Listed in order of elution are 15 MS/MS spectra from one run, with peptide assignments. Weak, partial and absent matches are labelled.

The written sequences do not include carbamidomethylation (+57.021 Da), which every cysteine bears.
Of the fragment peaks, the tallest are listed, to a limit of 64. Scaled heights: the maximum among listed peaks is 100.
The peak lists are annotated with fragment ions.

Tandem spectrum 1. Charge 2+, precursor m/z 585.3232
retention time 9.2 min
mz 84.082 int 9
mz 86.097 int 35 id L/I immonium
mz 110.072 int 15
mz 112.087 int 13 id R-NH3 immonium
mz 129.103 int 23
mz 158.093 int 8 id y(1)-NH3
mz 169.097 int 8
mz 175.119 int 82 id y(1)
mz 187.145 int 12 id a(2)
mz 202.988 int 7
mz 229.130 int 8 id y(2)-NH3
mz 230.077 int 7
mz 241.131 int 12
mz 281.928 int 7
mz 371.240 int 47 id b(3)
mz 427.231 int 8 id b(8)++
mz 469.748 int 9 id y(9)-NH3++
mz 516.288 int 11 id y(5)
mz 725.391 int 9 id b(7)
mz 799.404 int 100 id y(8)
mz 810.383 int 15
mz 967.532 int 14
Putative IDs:
1. LTRPGEAQAAR: confident, 99%
Molecular formula: C48H84N18O16
Calculated mass: 1168.6313 Da

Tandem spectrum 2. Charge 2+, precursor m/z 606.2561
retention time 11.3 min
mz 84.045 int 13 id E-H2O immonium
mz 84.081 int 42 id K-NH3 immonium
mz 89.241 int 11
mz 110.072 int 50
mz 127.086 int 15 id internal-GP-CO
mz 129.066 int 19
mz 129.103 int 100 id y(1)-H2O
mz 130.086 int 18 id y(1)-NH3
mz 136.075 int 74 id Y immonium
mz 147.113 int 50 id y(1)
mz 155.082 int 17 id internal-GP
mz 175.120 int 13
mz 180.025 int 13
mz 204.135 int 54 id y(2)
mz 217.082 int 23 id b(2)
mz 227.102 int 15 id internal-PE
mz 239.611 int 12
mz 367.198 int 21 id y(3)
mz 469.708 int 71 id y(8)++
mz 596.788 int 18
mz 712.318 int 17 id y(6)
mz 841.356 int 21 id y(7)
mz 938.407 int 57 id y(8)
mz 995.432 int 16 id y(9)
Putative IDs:
1. TDGPEESEYGK: confident, 99%
Molecular formula: C50H74N12O23
Calculated mass: 1210.4990 Da

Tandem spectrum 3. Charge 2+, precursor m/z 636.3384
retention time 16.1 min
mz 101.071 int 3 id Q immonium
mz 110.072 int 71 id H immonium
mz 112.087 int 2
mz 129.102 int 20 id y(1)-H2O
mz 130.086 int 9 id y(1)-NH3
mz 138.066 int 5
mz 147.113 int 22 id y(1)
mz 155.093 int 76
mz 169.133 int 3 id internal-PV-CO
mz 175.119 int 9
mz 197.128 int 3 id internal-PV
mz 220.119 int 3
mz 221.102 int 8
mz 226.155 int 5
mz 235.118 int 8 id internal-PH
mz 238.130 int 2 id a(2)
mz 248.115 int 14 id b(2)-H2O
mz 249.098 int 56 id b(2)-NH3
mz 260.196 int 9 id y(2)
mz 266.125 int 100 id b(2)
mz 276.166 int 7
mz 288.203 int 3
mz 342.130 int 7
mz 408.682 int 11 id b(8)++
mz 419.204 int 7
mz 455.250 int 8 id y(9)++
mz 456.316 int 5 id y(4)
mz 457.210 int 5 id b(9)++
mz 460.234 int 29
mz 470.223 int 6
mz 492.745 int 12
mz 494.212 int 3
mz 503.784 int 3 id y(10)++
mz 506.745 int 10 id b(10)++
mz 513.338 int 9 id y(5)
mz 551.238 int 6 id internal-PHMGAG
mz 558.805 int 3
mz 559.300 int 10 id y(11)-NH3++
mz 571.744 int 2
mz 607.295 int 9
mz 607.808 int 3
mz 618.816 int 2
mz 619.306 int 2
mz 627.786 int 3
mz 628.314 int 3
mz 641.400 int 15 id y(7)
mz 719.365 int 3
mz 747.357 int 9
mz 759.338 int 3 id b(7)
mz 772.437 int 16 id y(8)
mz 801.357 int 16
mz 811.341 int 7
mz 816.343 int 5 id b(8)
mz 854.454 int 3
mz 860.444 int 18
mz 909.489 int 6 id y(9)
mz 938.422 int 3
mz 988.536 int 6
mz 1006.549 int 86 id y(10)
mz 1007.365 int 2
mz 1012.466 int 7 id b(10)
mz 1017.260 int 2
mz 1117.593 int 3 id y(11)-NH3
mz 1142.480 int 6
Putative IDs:
1. HQPHMGAGPVIK: confident, 99%
Molecular formula: C56H90N18O14S
Calculated mass: 1270.6605 Da

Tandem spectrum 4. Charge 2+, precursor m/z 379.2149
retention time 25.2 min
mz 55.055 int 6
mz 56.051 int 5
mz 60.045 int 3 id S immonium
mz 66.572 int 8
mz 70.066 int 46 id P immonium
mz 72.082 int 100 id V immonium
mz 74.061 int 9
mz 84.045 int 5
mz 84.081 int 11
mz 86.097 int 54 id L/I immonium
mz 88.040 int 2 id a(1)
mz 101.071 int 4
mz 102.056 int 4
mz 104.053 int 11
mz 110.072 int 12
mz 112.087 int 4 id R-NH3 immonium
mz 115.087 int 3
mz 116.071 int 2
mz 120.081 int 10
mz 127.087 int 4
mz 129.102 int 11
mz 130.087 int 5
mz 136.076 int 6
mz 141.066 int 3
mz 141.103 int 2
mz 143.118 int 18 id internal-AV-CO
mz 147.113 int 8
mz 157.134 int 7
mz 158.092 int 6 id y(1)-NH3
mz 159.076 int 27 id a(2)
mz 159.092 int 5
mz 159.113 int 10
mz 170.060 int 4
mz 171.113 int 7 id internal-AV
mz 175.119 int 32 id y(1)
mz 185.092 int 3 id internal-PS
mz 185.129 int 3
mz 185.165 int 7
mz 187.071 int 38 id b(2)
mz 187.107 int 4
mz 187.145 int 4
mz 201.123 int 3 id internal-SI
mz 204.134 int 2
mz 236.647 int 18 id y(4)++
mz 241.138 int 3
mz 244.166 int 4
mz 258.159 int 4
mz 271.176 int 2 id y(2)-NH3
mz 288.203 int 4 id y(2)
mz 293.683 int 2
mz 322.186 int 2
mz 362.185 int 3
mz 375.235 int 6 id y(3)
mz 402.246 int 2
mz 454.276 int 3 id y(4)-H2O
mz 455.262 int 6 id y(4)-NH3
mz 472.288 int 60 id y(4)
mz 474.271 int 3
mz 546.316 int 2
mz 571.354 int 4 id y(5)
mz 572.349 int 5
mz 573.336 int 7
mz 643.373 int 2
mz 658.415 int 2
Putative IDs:
1. DAVPSIR: likely, 70%
2. DAVPSLR: unlikely, 30%
Leucine and isoleucine cannot be told apart here.

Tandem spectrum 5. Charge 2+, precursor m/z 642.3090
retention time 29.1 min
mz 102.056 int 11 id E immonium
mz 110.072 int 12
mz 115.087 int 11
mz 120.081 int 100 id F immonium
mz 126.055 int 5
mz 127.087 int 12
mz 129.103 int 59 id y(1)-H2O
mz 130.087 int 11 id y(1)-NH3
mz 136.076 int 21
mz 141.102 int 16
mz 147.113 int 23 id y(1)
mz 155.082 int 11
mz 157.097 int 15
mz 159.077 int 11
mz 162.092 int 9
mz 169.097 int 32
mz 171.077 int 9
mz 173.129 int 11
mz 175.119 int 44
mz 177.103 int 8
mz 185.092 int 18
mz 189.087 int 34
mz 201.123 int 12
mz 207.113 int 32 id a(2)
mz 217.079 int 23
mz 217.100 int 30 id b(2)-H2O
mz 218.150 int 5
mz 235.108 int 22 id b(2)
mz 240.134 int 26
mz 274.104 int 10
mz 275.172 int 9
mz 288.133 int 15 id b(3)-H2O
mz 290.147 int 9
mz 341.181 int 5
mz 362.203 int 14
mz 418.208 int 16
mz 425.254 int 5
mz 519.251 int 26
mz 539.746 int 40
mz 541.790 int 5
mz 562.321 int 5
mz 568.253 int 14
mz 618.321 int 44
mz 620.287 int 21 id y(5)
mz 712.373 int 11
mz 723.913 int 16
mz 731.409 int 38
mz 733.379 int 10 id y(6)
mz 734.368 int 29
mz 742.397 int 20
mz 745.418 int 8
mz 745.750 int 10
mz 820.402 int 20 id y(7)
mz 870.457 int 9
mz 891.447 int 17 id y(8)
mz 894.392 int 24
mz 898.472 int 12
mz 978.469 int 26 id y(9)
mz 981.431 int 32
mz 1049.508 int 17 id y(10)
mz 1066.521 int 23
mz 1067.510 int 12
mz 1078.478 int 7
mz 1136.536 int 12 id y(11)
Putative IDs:
1. FSASASLSQEEK: confident, 99%
Molecular formula: C54H86N14O22
Calculated mass: 1282.6041 Da

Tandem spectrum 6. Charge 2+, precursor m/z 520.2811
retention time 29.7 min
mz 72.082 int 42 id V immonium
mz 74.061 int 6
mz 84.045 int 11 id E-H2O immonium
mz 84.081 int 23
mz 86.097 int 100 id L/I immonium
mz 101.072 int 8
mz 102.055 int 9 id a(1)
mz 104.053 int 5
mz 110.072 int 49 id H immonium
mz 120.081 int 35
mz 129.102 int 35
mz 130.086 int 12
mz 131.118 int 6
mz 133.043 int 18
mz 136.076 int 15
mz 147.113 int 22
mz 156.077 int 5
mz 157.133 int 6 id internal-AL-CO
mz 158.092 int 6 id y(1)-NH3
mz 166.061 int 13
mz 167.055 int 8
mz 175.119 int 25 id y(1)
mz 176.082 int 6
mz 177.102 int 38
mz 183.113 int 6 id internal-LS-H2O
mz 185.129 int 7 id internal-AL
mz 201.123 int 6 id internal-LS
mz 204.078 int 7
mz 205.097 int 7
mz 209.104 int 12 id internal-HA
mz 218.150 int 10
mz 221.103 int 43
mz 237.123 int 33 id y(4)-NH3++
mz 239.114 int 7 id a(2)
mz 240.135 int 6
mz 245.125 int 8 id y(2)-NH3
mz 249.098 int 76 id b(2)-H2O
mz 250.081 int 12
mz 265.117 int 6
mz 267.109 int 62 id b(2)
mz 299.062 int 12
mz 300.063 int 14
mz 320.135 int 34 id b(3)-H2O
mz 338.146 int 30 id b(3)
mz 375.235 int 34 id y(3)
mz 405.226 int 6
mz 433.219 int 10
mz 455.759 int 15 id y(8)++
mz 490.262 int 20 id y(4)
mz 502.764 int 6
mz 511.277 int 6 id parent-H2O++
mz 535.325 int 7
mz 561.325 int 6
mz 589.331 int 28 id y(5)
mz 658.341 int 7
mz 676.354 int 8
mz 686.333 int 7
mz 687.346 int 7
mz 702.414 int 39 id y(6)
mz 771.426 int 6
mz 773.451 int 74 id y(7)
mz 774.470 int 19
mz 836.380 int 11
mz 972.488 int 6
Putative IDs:
1. EHALVDLSR: confident, 99%
Molecular formula: C44H74N14O15
Calculated mass: 1038.5458 Da

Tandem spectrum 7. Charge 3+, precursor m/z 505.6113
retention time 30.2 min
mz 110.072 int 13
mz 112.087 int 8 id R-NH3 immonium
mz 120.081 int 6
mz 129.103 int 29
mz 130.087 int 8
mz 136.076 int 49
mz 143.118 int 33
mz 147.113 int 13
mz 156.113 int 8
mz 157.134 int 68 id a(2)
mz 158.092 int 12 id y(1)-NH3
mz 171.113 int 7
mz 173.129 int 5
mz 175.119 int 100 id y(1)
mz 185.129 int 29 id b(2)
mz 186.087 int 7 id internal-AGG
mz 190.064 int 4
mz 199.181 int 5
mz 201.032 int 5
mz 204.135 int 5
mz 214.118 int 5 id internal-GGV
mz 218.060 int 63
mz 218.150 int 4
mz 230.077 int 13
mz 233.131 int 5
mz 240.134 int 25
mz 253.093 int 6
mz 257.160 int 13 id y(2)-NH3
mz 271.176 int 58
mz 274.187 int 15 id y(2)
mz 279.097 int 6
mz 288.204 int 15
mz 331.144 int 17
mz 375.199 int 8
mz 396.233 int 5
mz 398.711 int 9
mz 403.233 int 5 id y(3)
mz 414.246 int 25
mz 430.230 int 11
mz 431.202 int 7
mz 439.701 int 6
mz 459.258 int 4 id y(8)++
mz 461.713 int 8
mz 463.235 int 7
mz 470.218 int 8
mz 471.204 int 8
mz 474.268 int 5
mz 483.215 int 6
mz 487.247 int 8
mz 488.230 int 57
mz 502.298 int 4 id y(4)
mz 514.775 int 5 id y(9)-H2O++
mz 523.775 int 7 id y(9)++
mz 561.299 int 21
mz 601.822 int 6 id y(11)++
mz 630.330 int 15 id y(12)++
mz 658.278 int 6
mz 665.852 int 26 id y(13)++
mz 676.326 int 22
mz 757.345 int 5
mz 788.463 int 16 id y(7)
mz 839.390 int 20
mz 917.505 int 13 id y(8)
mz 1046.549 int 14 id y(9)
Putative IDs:
1. ALAGGVEEGTKVEVR: confident, 99%
Molecular formula: C64H111N19O23
Calculated mass: 1513.8100 Da

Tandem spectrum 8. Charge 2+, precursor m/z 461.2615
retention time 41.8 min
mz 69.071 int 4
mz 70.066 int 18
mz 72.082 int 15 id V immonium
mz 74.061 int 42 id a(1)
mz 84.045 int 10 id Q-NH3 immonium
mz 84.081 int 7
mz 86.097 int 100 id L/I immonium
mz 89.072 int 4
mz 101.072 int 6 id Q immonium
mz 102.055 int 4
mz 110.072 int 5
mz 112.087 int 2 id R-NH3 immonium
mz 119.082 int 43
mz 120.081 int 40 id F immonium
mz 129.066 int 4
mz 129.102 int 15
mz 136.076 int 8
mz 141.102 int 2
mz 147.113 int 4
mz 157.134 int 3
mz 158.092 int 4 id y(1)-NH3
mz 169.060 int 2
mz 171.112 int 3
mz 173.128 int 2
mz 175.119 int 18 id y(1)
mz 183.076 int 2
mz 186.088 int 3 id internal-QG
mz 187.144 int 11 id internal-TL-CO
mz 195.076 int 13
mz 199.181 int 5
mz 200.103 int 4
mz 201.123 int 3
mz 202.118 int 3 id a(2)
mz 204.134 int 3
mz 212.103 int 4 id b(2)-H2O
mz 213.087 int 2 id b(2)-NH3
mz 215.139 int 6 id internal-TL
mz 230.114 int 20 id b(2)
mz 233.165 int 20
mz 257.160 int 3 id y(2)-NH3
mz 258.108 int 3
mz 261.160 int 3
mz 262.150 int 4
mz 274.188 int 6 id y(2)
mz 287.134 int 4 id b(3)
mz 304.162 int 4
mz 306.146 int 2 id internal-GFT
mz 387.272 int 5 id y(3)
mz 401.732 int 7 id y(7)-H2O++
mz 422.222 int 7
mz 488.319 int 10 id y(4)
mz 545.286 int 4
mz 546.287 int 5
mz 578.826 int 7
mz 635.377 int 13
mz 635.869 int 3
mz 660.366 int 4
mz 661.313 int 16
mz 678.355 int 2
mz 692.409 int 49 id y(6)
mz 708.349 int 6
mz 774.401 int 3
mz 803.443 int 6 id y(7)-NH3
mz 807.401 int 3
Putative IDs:
1. TQGFTLVR: confident, 99%
Molecular formula: C41H68N12O12
Calculated mass: 920.5080 Da

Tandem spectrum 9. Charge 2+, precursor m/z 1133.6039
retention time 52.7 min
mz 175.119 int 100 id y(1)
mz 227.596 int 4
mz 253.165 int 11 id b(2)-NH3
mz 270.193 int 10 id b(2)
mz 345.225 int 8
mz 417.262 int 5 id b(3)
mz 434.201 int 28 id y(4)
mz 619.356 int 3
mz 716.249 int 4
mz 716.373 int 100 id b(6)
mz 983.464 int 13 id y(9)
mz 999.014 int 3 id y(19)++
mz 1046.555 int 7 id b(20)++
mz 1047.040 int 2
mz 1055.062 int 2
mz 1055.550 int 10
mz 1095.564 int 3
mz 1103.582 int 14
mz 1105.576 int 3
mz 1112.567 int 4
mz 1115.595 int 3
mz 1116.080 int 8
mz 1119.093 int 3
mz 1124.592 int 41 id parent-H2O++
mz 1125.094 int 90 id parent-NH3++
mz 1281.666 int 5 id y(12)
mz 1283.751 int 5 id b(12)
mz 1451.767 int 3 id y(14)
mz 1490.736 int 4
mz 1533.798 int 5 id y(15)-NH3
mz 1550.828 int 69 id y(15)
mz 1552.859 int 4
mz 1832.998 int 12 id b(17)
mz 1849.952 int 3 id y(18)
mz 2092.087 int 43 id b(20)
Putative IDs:
1. IRFPSDVGLGIKPVSHEGSDR: probable, 90%
Molecular formula: C99H160N30O31
Calculated mass: 2265.1866 Da

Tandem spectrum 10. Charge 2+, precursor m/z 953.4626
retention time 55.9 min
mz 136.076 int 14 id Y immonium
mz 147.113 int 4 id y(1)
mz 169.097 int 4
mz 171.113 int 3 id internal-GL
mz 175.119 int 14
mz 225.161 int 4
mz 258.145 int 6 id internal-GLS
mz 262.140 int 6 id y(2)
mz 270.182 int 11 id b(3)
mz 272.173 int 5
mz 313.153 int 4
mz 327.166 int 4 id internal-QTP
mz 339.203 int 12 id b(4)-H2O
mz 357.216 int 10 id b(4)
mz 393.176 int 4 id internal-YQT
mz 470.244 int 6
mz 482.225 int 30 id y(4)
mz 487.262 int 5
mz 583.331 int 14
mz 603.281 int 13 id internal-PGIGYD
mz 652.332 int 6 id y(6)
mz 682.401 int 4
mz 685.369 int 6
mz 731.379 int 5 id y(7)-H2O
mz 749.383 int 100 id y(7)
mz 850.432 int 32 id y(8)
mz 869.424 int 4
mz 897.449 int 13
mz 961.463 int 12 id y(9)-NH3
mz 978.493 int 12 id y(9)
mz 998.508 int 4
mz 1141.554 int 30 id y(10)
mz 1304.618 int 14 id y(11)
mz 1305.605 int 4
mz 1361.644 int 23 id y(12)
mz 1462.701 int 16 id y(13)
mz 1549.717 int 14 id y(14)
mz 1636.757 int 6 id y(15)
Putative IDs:
1. VGLSSTGYYQTPGIGYDK: confident, 99%
Molecular formula: C86H128N20O29
Calculated mass: 1904.9156 Da

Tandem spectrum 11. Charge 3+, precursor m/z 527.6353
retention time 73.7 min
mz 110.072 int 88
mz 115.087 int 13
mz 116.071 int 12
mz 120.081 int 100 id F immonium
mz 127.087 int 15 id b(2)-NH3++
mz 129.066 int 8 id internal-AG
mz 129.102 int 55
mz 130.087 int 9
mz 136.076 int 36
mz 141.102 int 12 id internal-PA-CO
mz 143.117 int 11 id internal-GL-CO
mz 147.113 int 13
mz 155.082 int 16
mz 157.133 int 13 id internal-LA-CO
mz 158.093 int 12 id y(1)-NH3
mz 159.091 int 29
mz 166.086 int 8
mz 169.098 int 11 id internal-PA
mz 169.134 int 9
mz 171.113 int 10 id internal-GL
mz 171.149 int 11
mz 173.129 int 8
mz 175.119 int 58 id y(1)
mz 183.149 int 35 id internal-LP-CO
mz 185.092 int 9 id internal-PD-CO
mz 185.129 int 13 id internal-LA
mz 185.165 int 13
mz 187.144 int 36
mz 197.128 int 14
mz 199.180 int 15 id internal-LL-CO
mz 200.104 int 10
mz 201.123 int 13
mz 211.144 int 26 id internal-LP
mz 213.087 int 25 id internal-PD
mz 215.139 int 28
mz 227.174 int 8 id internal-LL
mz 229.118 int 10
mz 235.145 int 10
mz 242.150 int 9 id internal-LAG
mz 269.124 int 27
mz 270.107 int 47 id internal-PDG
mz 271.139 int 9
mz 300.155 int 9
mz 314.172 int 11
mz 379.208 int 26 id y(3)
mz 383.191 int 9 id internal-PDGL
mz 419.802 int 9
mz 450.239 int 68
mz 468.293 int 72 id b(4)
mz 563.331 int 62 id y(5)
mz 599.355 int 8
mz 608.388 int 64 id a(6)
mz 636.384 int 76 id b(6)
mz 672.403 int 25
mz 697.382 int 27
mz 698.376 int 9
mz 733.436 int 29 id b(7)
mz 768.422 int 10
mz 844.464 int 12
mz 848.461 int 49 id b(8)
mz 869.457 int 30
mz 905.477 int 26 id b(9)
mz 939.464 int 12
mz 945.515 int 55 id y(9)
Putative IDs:
1. RLPTPAPDGLLAGFR: confident, 99%
Molecular formula: C72H117N21O19
Calculated mass: 1579.8835 Da

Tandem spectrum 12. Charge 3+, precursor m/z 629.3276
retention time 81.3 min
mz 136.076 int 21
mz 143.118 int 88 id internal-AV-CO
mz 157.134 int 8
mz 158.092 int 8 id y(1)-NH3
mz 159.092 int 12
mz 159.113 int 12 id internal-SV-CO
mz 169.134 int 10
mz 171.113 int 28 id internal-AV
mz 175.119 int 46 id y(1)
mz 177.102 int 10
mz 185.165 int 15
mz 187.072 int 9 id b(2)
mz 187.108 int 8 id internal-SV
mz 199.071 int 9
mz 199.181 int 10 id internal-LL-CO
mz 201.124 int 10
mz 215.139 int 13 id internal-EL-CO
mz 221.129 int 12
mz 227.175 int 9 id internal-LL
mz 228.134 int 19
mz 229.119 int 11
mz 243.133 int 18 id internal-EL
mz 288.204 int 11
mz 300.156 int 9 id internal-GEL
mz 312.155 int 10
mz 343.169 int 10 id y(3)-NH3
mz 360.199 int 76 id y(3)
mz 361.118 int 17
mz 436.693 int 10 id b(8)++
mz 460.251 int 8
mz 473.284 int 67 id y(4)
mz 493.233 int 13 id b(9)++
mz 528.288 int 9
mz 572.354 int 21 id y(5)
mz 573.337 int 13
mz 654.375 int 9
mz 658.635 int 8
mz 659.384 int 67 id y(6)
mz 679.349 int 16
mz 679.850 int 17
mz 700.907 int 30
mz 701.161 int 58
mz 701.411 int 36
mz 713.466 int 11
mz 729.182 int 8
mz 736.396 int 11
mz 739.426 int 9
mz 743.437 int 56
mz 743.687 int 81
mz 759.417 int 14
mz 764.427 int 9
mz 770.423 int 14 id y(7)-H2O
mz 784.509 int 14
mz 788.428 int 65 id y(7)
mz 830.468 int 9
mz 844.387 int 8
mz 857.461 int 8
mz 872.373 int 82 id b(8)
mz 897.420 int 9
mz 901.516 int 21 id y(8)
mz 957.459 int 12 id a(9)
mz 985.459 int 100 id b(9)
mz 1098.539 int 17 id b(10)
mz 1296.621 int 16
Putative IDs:
1. DAVREDGELLESVLGQR: confident, 99%
Molecular formula: C78H132N24O30
Calculated mass: 1884.9541 Da

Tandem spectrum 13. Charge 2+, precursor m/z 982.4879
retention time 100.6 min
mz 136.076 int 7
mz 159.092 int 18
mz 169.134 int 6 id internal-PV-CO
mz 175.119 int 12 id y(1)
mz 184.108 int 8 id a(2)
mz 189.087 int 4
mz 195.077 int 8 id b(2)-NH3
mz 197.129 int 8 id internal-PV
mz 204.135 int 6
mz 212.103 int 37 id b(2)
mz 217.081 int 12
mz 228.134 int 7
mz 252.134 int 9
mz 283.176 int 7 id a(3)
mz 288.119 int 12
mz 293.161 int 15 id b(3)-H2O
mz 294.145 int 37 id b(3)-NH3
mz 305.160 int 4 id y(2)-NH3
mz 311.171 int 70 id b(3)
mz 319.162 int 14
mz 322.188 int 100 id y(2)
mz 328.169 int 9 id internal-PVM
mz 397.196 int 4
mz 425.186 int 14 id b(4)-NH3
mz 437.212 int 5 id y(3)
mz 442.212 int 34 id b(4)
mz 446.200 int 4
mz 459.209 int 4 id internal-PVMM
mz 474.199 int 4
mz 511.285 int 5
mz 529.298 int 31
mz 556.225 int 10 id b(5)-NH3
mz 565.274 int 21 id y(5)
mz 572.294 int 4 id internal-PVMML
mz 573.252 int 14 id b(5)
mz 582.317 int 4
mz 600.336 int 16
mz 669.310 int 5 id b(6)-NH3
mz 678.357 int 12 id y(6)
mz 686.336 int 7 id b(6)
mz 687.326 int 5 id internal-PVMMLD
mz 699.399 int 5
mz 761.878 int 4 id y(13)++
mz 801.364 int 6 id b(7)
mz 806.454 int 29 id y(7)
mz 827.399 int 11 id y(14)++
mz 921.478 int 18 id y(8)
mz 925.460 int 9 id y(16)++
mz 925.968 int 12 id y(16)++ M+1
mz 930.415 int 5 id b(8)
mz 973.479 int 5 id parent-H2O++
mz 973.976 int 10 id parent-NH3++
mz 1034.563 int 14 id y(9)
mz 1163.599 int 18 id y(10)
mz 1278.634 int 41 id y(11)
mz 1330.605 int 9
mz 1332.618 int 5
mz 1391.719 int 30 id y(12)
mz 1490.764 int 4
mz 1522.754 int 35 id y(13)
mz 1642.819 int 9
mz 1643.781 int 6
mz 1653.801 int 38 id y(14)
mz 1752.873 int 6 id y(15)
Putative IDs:
1. NPVMMLDEIDKLGADFR: confident, 99%
Molecular formula: C85H138N22O27S2
Calculated mass: 1962.9543 Da
Probable co-eluting peptide: SEAWSTDLDLFVAPIDGK (2+, m/z 982.49): y(2) 204.14, b(2) 217.08, b(3) 288.12, y(3) 319.16, b(4) 474.20, y(5) 529.30, y(6) 600.34, y(7) 699.40

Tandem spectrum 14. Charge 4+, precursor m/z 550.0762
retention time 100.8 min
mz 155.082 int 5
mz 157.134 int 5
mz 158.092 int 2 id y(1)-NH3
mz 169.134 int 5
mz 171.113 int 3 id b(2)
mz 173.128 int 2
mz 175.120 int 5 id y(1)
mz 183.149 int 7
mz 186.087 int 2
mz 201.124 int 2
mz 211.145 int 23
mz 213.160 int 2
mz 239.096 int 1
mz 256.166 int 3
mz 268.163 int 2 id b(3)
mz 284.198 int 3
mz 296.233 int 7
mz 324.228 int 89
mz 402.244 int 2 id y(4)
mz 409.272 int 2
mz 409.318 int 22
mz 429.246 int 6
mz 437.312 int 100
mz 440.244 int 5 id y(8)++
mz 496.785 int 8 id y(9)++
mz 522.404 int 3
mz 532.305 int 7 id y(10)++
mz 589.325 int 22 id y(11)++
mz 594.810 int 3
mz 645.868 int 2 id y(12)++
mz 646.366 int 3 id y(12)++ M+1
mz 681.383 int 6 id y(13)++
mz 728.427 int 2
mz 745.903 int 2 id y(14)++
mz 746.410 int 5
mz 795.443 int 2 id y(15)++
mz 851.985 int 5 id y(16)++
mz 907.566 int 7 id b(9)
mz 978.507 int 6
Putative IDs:
1. LGPVKLVEALNALGRTYGIGR: confident, 99%
Molecular formula: C99H169N29O27
Calculated mass: 2196.2743 Da

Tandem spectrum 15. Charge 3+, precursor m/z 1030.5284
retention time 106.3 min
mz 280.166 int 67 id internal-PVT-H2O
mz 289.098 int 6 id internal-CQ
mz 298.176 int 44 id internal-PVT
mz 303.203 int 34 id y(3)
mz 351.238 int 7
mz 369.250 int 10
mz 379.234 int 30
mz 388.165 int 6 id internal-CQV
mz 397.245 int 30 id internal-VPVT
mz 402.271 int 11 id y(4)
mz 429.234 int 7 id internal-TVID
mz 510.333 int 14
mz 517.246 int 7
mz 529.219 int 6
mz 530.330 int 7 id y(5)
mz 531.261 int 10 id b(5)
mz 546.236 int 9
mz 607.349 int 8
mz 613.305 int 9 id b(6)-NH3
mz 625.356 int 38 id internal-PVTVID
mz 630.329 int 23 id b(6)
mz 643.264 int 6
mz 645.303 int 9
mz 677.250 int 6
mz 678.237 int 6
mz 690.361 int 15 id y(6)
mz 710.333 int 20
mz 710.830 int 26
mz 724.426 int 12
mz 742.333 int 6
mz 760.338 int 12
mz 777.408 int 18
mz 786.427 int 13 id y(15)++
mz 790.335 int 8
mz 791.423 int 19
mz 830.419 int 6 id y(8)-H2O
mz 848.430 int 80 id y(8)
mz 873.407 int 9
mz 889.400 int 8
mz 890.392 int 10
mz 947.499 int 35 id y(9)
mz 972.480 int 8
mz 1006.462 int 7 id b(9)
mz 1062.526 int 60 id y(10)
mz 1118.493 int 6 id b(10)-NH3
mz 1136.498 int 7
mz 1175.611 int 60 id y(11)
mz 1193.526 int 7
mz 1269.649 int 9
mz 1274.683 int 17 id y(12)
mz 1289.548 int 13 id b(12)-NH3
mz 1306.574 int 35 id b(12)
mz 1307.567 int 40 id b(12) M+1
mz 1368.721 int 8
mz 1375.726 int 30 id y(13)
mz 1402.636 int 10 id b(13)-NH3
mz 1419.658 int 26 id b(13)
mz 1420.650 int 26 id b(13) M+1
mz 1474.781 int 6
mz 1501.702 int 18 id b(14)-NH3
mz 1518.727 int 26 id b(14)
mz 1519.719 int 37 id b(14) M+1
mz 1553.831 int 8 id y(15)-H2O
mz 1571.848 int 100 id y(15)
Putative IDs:
1. IGMTQVFNDEGNLVPVTVIDVGTCQVVGK: confident, 99%
Molecular formula: C134H221N35O44S2
Calculated mass: 3088.5573 Da

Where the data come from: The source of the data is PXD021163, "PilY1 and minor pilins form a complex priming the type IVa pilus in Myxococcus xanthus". Sample organism: Myxococcus xanthus DK 1622. Sample conditions: strain: DK1622 derivative. The digest was prepared with trypsin. MS instrument: Q Exactive.